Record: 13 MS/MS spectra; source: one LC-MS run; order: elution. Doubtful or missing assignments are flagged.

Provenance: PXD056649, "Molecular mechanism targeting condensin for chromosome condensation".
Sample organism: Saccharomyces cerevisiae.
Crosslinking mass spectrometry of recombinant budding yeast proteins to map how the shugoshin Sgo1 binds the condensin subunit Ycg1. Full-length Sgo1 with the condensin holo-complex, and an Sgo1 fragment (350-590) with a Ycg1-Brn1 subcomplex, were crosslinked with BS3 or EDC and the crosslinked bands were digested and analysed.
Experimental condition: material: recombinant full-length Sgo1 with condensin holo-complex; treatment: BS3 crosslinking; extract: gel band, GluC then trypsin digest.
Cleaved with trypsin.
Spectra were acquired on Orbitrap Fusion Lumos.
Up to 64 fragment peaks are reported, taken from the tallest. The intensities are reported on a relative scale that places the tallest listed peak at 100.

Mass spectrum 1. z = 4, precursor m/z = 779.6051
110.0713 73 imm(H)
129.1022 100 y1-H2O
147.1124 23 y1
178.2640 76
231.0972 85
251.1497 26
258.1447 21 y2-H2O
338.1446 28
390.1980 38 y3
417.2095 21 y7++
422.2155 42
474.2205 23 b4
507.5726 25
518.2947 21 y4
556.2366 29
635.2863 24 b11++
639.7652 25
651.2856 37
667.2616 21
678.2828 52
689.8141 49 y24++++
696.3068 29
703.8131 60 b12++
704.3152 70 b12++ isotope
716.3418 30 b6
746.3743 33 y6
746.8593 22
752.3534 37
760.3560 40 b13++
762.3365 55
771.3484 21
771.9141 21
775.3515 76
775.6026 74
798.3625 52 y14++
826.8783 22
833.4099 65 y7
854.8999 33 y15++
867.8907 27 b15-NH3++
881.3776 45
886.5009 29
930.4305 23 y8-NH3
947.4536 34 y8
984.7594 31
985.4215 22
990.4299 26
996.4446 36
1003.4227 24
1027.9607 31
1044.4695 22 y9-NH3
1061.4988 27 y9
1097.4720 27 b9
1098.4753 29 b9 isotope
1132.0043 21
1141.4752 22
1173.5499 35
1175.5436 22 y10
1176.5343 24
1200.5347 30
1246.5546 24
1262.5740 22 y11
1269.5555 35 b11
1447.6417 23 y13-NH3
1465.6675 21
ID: KTEDEIHEDTAHLMTTSNNNSNNKNEK selected as M+1 [confident]

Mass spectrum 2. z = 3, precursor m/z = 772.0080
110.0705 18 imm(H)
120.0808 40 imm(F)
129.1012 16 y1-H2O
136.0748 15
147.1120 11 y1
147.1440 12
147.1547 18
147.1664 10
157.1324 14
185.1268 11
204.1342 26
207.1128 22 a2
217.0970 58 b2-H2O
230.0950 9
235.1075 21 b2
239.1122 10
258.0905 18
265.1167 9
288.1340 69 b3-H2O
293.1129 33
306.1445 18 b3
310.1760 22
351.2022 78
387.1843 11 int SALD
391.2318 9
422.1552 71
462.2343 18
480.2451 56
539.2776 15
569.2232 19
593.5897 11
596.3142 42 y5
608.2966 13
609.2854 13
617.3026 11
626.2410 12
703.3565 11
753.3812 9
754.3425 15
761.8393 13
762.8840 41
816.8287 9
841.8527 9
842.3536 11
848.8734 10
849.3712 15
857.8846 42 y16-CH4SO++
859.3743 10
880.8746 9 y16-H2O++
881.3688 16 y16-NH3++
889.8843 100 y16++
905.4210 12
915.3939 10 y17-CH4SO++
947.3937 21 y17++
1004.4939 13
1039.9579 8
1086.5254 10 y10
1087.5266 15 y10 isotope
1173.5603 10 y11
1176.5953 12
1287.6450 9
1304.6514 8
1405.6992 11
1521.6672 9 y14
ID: FSALDPC[+57.0215]STC[+57.0215]SGTGM[+15.9949]KPNTHK selected as M+2 [probable]

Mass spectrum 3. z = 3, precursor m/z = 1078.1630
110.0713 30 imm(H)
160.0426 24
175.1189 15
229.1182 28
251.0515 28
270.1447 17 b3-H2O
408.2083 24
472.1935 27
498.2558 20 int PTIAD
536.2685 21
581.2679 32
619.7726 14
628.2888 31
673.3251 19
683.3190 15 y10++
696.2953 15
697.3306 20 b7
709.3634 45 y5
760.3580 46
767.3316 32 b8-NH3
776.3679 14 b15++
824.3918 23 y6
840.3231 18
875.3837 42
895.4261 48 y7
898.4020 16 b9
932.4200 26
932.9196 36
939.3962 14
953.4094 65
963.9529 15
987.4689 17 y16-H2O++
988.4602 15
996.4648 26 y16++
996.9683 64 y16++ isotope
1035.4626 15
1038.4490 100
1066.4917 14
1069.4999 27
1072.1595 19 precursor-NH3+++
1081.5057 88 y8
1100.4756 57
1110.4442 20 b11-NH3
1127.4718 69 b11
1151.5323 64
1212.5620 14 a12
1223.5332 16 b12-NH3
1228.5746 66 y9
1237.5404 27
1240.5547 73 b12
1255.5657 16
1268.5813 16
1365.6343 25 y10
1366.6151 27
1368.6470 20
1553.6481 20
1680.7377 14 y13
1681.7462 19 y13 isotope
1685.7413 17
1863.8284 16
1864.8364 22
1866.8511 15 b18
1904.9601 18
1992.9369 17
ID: STVSANHSNNDIPTIADEHFWADNYERK selected as M+1 [probable]

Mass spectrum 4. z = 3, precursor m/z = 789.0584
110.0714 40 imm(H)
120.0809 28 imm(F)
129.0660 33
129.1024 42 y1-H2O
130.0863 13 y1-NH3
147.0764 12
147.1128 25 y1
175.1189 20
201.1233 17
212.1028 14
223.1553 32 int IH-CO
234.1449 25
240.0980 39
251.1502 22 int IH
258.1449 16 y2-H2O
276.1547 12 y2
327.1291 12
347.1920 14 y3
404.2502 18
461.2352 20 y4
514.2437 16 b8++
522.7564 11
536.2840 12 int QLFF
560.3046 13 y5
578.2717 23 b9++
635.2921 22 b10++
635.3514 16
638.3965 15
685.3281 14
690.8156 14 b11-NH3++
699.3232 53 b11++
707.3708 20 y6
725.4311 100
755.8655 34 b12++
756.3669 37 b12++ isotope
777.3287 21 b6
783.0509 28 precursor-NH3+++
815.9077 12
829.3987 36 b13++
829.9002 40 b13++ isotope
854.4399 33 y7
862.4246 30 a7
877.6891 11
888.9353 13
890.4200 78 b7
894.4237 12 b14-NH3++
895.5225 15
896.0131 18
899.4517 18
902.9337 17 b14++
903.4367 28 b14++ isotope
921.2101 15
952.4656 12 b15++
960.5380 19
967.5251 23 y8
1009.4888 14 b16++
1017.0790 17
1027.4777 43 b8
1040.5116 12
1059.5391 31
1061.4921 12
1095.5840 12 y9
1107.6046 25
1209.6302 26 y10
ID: ERPC[+57.0215]SFIHQNQLFFVNAEK selected as M+1 [confident]

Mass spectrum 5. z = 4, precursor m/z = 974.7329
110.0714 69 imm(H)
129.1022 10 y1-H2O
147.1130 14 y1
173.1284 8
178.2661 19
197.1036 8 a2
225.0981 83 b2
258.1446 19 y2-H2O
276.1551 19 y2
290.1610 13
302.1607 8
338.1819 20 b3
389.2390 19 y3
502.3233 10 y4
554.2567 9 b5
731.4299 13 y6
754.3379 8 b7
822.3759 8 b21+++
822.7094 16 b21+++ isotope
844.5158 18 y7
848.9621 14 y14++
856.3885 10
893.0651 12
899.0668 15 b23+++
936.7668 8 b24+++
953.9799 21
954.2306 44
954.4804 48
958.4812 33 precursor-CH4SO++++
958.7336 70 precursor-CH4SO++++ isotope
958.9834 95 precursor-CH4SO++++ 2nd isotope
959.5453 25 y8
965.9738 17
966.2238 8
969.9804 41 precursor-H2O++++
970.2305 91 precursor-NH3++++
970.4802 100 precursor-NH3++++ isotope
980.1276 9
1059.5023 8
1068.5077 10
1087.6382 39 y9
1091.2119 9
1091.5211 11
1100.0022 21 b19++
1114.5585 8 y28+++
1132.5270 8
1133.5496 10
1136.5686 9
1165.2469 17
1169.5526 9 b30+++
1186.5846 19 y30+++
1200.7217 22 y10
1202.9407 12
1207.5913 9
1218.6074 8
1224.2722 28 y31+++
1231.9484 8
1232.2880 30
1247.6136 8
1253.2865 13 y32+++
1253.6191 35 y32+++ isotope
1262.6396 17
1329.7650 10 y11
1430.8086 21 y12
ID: HSISEAENM[+15.9949]LEELRGQQTEHETEIKDLTQLLEK selected as M+1 [confident]

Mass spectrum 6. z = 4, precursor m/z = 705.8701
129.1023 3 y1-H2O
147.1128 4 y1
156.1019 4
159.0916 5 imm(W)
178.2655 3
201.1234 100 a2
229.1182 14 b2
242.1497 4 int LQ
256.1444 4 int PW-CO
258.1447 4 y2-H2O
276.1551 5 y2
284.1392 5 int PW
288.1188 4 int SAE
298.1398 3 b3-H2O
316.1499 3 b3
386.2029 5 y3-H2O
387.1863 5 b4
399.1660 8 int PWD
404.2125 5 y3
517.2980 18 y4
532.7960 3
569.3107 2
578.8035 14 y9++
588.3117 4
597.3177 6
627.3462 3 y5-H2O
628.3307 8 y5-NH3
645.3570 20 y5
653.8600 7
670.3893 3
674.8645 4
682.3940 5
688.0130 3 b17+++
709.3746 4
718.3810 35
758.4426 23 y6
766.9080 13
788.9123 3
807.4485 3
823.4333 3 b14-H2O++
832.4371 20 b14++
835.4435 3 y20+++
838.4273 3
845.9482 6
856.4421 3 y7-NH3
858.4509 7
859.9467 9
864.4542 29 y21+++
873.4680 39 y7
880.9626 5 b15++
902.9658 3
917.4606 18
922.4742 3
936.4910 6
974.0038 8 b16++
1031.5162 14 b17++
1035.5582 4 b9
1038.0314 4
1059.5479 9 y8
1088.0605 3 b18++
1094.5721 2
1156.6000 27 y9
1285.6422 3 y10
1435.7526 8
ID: DISAEIIRHEKELEPWDLQLQEK selected as M+1 [confident]

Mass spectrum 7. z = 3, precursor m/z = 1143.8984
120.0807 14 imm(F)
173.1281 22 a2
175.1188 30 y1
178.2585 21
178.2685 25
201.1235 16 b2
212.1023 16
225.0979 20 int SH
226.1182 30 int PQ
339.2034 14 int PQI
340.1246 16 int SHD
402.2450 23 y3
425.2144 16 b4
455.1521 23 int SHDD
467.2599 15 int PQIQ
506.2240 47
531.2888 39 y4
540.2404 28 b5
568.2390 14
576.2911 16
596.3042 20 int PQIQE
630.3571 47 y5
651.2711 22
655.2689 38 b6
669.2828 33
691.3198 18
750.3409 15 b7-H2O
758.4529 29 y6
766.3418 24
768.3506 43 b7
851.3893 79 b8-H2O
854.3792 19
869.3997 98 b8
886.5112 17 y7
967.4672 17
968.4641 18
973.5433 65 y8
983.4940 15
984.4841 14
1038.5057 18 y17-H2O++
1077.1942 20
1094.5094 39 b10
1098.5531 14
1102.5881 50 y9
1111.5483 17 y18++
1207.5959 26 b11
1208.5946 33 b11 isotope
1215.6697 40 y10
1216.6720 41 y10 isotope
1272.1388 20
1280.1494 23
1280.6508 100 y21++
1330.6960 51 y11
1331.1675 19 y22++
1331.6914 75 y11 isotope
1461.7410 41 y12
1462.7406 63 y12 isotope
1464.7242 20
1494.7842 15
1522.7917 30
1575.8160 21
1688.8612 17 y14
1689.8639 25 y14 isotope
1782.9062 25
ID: TVSHDDLTPQIQEFQ[+0.9840]NLMDLESQKVENIR selected as M+1 [unlikely]; or TVSHDDLTPQIQEFQNLMDLESQKVENIR selected as M+2 [unlikely]; or TVSHDDLTPQIQ[+0.9840]EFQNLMDLESQKVENIR selected as M+1 [unlikely]; or TVSHDDLTPQIQEFQN[+0.9840]LMDLESQKVENIR selected as M+1 [unlikely]

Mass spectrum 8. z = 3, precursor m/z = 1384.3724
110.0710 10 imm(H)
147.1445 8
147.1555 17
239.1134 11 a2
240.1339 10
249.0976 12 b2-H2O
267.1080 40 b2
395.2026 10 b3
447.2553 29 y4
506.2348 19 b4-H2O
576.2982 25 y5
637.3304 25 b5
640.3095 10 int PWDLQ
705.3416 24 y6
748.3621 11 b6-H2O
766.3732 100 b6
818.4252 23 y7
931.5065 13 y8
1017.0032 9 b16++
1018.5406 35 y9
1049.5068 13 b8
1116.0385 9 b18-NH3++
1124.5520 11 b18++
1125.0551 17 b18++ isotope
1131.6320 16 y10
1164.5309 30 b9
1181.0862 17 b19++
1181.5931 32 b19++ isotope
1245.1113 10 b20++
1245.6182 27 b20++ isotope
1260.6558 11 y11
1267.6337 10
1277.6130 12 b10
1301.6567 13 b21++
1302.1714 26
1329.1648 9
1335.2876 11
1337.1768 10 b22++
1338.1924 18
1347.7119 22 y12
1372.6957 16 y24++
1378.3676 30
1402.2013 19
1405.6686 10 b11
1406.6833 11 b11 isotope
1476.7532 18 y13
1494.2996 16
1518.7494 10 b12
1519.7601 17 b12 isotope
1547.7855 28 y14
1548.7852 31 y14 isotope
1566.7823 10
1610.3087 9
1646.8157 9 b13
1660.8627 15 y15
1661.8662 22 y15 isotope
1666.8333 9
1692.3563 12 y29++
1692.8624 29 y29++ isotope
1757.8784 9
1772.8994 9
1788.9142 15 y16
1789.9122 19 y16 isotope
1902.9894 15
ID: HEKELEPWDLQLQEKESQIQLAESELSLLEETQAK selected as M+2 [confident]

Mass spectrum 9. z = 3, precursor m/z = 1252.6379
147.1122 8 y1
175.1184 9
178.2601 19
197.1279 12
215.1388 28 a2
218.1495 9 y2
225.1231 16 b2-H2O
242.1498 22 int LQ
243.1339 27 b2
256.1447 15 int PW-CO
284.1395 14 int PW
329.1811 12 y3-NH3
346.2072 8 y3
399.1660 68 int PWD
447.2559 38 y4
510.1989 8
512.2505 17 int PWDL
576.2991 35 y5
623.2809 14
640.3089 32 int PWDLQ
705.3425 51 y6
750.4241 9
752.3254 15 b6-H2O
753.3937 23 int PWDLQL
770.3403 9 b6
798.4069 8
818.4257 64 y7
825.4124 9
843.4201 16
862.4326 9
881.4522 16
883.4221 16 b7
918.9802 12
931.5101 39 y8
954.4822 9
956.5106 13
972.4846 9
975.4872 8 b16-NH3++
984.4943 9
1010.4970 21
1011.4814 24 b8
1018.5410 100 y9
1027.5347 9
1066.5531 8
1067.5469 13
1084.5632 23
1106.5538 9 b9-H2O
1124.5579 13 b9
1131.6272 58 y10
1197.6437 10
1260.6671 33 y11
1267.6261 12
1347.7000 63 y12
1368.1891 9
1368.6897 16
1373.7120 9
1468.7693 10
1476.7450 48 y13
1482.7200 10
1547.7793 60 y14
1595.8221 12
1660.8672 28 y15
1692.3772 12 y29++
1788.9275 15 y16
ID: ELEPWDLQLQEKESQIQLAESELSLLEETQAK selected as M+1 [confident]

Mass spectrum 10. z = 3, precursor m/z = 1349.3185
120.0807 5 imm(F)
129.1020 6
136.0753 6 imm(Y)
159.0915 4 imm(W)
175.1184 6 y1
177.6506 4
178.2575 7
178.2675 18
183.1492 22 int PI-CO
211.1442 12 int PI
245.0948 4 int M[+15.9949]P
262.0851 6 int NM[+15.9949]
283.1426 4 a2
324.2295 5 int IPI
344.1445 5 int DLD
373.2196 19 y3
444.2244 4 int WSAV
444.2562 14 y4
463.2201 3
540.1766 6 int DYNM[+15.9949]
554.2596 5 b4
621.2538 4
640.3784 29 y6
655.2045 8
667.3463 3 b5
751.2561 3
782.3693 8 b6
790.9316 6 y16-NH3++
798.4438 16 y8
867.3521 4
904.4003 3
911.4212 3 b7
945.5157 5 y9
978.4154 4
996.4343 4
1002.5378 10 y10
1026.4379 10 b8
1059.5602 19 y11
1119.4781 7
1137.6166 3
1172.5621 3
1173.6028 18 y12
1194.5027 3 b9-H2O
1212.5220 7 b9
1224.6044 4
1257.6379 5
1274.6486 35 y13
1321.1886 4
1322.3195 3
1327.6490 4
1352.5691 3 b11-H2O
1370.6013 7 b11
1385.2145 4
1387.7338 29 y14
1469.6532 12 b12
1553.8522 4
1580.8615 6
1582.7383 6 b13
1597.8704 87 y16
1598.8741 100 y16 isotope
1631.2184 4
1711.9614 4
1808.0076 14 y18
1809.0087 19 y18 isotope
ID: YFKDLDEDWSAVIDDYNM[+15.9949]PIPILTNGGFGTPVAPTR selected as M+2 [probable]; or YFKDLDEDWSAVIDDYN[+0.9840]M[+15.9949]PIPILTNGGFGTPVAPTR selected as M+1 [unlikely]

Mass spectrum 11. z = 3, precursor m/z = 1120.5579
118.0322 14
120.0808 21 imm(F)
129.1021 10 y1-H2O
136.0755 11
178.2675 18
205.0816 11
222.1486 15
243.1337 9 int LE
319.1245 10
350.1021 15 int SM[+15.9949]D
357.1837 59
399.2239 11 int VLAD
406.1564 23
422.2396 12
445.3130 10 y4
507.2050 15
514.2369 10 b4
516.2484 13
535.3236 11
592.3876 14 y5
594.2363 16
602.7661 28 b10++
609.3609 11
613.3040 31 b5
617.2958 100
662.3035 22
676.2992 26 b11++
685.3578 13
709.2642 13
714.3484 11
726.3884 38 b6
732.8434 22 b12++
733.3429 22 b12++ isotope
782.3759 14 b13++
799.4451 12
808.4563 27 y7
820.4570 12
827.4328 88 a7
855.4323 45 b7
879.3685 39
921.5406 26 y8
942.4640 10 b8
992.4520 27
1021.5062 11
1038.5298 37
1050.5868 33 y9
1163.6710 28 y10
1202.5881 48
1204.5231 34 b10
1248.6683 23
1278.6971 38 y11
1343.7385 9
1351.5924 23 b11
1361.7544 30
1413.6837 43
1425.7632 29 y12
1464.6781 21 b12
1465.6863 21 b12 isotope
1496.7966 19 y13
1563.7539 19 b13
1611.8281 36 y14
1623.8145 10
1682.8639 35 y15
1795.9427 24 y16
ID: NRNEVLESM[+15.9949]DFLVLADAFDIELSEFGIKK selected as M+1 [probable]

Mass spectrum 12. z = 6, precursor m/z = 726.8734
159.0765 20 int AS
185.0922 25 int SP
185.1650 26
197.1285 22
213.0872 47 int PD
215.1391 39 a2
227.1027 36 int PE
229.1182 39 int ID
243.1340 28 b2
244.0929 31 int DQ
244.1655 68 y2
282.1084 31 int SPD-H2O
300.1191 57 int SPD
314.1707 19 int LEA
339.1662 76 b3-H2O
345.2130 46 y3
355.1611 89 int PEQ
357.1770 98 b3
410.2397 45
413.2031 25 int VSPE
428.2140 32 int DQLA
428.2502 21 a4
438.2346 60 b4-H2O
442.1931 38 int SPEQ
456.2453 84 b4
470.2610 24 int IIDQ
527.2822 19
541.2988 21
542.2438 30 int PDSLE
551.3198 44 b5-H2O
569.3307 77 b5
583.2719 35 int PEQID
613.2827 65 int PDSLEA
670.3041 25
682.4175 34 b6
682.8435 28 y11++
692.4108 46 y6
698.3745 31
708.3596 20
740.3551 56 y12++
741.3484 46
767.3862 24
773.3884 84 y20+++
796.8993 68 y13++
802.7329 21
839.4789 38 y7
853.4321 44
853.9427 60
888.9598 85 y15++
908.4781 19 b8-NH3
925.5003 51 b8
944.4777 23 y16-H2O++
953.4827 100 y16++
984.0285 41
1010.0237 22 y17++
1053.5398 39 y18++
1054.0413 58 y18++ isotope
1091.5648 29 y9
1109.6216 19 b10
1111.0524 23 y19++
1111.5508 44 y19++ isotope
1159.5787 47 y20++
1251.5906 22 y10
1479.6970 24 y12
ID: ELNVIIDQLAVSPEQIDASPDSLEALIDLC[+57.0215]HDFPHLTPK selected as M+3 [confident]

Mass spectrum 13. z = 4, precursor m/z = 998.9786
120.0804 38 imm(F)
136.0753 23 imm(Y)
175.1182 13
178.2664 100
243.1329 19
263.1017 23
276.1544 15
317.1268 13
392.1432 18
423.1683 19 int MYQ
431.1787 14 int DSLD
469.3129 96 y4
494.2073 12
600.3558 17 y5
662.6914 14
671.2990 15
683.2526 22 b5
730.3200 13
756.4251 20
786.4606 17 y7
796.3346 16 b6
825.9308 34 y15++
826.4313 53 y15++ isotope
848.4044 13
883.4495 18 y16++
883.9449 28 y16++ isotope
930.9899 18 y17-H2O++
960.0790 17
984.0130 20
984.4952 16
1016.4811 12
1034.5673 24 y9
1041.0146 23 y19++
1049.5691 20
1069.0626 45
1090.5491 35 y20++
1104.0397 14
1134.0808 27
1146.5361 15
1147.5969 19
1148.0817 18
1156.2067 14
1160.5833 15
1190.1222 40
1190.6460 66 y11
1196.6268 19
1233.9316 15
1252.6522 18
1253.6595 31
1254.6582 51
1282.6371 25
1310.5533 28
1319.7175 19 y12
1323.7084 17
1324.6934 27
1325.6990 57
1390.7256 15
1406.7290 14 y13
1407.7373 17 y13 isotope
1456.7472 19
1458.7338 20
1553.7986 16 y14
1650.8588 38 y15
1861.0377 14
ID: EMYQMITMGGNAELELVDSLDPFSEGVTFSVMPPKK selected as M+2 [probable]